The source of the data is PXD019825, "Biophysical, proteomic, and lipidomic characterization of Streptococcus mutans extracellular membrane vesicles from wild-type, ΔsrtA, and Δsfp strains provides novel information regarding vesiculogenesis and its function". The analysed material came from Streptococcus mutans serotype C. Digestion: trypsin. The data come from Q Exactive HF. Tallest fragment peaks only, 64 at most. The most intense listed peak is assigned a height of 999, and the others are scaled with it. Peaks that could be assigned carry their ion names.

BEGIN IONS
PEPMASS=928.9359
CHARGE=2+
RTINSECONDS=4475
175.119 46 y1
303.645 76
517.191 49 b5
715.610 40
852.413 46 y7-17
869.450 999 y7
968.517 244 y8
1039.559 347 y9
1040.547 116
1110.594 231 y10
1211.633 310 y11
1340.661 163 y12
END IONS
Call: TDDNAETAAVPSYSFIR
Match probability: 90%
PTMs: none | Elemental formula: C80H121N21O30 | Error: -0.8 ppm | Matched intensity: 91% | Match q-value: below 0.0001 | Measured neutral mass: 1855.857 Da